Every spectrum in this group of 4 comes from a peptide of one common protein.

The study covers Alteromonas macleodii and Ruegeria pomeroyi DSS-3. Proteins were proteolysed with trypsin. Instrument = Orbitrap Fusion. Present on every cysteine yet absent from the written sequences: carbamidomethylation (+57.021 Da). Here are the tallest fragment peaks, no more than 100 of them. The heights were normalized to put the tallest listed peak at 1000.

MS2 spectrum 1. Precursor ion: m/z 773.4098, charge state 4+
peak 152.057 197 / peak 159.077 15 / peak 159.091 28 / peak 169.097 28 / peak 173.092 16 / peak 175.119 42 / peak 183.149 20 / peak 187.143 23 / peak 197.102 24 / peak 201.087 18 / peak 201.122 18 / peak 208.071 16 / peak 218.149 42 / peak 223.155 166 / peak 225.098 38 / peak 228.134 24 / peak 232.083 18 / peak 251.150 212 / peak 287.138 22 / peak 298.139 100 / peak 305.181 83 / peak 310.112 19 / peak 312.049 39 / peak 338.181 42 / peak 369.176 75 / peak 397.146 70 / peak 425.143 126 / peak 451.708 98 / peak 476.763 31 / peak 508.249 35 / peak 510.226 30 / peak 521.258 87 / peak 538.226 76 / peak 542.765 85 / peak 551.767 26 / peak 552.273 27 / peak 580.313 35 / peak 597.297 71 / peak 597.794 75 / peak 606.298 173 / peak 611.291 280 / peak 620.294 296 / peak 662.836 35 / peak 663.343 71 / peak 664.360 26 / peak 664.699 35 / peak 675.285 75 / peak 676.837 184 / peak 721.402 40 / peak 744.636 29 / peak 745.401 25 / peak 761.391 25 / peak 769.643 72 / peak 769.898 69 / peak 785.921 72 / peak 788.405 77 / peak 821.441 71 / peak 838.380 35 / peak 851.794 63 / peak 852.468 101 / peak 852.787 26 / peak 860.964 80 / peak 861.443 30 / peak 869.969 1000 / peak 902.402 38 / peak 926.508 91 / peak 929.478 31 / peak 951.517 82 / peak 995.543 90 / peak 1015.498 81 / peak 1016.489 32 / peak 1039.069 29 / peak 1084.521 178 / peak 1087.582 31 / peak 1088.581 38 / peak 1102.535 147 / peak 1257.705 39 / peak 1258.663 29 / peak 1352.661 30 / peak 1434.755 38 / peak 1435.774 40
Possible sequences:
1. DGDHIHLNLSHLPAEALAERLPGISESAK (prob. 90%)
Ion assignments:
159.077,internal SA
169.097,internal PA
173.092,internal AE-CO
197.102,internal SH-CO
201.087,internal AE
201.122,y2-NH3
218.149,y2
223.155,internal HI-CO
225.098,internal SH
228.134,internal LN
251.150,internal HI
298.139,internal PAE
305.181,y3
310.112,internal GDH
338.181,internal LSH
369.176,internal PAEA
397.146,a4
425.143,b4
451.708,b8^2
508.249,b9^2
510.226,a5
521.258,y5
538.226,b5
542.765,b10-H2O^2
551.767,b10^2
552.273,b10^2 iso1
580.313,y17^3
611.291,b11-H2O^2
620.294,b11^2
675.285,b6
676.837,b12^2
721.402,y14^2
785.921,y15^2
788.405,y8
821.441,y16^2
851.794,y24^3
860.964,y17-H2O^2
869.969,y17^2
902.402,b8
926.508,y18^2
929.478,b26^3
1015.498,b9
1084.521,b10-H2O
1102.535,b10
1352.661,b12

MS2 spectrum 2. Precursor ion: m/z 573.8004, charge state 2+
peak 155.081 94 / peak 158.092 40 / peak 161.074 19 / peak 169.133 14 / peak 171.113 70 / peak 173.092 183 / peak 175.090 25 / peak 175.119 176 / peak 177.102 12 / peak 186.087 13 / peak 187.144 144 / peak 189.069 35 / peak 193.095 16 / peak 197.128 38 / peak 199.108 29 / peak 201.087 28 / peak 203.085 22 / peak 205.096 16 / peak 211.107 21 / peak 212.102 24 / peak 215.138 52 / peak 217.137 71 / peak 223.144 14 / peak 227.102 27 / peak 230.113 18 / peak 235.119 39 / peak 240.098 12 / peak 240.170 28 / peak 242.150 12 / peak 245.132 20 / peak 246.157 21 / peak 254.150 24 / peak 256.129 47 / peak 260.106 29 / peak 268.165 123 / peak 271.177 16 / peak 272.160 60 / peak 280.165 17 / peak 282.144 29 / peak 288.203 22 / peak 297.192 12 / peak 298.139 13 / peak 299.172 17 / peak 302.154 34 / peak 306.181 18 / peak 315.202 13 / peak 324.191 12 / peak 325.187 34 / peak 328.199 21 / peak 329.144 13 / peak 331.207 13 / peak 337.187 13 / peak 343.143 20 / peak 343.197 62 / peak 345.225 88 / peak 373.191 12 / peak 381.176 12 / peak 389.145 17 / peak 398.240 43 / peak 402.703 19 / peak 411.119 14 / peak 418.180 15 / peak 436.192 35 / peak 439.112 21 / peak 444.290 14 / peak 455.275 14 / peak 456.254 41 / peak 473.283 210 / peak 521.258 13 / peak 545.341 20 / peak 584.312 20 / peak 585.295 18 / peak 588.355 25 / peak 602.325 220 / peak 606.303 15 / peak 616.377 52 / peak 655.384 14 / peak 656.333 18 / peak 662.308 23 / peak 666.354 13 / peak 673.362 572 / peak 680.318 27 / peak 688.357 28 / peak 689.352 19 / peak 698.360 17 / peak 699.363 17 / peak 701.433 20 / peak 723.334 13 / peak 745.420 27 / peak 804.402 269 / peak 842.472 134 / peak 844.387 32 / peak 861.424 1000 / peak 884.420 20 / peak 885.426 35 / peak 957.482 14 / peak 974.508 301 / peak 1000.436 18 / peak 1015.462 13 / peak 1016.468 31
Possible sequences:
1. ATLGMAEQGLR (prob. 99%)
Ion assignments:
155.081,b2-H2O
158.092,y1-NH3
161.074,internal GM-CO
171.113,internal LG
173.092,b2
175.090,internal MA-CO
175.119,y1
186.087,internal QG
187.144,internal TL-CO
189.069,internal GM
197.128,internal TL-H2O
201.087,internal AE
203.085,internal MA
215.138,internal TL
254.150,internal TLG-H2O
260.106,internal GMA
268.165,b3-H2O
271.177,y2-NH3
272.160,internal TLG
288.203,y2
299.172,internal QGL
302.154,internal LGM
315.202,a4
325.187,b4-H2O
328.199,y3-NH3
329.144,internal AEQ
337.187,y6^2
343.197,b4
345.225,y3
373.191,internal LGMA
402.703,y7^2
455.275,y4-H2O
456.254,y4-NH3
473.283,y4
584.312,y5-H2O
585.295,y5-NH3
602.325,y5
656.333,y6-NH3
673.362,y6
804.402,y7
861.424,y8
957.482,y9-NH3
974.508,y9

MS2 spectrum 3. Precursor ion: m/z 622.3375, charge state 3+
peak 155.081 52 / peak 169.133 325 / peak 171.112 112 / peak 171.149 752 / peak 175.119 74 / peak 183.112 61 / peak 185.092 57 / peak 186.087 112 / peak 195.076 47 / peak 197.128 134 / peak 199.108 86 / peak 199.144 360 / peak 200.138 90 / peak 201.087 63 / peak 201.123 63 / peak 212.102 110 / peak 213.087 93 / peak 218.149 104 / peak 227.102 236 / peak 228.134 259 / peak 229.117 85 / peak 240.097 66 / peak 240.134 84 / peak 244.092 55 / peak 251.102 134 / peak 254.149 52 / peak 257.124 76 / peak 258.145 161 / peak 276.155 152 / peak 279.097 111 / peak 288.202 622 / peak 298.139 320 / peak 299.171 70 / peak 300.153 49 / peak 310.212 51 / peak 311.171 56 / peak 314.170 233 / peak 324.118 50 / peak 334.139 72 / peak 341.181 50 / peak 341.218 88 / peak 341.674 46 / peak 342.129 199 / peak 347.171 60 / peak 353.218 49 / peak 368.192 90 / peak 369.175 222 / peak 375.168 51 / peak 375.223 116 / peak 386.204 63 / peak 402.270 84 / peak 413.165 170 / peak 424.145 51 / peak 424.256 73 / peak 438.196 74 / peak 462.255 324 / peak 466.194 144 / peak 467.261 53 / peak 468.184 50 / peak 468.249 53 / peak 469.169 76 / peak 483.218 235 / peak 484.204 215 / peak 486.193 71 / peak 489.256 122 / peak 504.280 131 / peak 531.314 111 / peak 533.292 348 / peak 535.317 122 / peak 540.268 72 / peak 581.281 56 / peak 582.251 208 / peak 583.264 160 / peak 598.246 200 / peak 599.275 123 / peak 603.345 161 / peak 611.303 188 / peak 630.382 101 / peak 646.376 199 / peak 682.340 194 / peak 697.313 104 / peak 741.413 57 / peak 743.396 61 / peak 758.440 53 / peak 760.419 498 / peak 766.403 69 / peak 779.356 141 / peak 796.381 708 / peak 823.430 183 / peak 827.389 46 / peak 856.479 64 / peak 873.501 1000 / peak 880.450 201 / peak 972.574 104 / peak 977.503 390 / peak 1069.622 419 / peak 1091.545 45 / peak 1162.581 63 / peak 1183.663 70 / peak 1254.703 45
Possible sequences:
1. VVDPEAANPVLNLASVEK (prob. 99%)
Ion assignments:
169.133,internal PV-CO
171.149,a2
185.092,internal DP-CO
186.087,internal AN
197.128,internal PV
199.108,internal PE-CO
199.144,b2
200.138,internal LN-CO
201.087,internal EA
201.123,internal VE-CO
212.102,internal NP
213.087,internal DP
227.102,internal PE
228.134,internal LN
229.117,internal VE
257.124,internal AAN
258.145,y2-H2O
276.155,y2
298.139,internal PEA
299.171,internal NLA
310.212,internal PVL
311.171,internal NPV
314.170,b3
324.118,internal DPE-H2O
341.218,internal LNL
342.129,internal DPE
369.175,internal PEAA
375.223,y3
386.204,internal NLAS
413.165,internal DPEA
424.256,internal NPVL
462.255,y4
483.218,internal PEAAN
533.292,y5
535.317,y10^2
540.268,b5
611.303,b6
646.376,y6
682.340,b7
743.396,y7-NH3
760.419,y7
779.356,b8-NH3
796.381,b8
856.479,y8-NH3
873.501,y8
972.574,y9
1069.622,y10
1183.663,y11
1254.703,y12

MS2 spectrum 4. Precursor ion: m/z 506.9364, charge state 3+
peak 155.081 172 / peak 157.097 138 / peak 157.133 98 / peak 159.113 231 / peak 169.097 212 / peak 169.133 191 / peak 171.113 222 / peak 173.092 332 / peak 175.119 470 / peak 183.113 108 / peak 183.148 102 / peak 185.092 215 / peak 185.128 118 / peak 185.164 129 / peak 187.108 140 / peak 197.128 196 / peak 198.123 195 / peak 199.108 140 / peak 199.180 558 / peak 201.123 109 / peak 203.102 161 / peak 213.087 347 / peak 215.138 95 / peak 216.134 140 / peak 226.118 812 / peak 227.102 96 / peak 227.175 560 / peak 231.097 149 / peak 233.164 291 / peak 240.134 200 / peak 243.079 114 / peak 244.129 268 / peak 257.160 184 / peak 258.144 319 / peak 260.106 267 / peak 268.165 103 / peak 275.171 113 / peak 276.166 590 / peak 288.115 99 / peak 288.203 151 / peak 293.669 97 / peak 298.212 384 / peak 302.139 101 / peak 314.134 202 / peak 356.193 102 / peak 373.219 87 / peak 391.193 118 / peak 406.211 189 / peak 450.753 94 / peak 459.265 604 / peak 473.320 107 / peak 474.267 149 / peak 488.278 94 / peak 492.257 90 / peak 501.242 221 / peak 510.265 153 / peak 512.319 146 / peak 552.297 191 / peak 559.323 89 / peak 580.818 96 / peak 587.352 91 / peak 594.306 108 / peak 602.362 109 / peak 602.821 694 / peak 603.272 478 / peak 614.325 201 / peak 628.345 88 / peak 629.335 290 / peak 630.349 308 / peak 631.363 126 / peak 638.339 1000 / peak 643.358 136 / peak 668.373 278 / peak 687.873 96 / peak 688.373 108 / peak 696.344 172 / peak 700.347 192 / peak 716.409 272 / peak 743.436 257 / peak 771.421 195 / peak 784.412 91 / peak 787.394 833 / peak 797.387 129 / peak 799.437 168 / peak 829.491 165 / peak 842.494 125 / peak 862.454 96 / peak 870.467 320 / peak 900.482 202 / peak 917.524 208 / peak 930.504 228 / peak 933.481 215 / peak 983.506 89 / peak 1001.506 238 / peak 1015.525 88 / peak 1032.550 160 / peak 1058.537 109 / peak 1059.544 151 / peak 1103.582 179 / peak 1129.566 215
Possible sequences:
1. GSVATADLRLEMQK (prob. 99%)
Ion assignments:
216.134,a3
226.118,b3-H2O
244.129,b3
257.160,y2-H2O
258.144,y2-NH3
275.171,y2
406.211,y3
450.753,y7-NH3^2
459.265,y7^2
512.319,internal LRLE
552.297,y9^2
594.306,y10-NH3^2
602.821,y10^2
629.335,y11-H2O^2
638.339,y11^2
687.873,y12^2
688.373,y12^2 iso1
917.524,y7
1015.525,y8-NH3
1032.550,y8
1103.582,y9

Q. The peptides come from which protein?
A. Succinate dehydrogenase flavoprotein subunit (sdhA, Q5LXE8, Ruegeria pomeroyi).

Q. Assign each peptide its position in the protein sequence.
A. ATLGMAEQGLR (25-35), DGDHIHLNLSHLPAEALAERLPGISESAK (310-338), VVDPEAANPVLNLASVEK (425-442), GSVATADLRLEMQK (455-468).

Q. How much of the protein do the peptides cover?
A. Coverage by residue: 72 of 601 (12%).